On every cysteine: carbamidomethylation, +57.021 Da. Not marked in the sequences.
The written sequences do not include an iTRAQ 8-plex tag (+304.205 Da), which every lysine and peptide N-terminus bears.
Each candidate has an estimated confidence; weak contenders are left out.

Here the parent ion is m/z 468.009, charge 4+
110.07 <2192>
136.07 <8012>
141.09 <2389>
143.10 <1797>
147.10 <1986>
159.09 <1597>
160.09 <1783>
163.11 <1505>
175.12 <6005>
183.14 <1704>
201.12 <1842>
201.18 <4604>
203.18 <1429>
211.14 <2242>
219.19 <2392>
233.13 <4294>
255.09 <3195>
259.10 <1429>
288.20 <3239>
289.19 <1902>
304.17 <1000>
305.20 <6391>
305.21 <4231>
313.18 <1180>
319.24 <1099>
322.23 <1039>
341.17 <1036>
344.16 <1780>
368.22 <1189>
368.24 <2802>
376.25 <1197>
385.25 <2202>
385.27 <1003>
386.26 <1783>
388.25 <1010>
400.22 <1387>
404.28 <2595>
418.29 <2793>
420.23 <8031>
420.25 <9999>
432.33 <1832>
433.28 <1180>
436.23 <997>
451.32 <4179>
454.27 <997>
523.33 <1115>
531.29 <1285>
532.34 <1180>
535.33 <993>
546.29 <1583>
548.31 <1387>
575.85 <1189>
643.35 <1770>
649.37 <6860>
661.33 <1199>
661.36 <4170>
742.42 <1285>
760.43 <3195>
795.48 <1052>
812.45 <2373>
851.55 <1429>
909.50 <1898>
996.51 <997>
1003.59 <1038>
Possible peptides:
- DPSGVLSPYTYPLR - very high
Explained intensity: 23% | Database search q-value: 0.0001 | Measured neutral mass: 1868.007 Da
Peak assignments: y(1) = 175.12, y(3) = 385.25, b(1) = 420.25, y(4)-NH3 = 531.29, y(4) = 548.31, b(4)-H2O = 643.35, y(5) = 649.37, b(5) = 760.43, y(7) = 909.50, y(8) = 996.51

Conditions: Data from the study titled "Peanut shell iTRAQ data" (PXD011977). Biological source: Arachis hypogaea. Recorded for this sample: run type: fraction series; material: shell; extract: high-pH reversed-phase peptide fraction; itraq channels: mixed treatment conditions. The digesting enzyme was trypsin. Instrument for these spectra: TripleTOF 5600.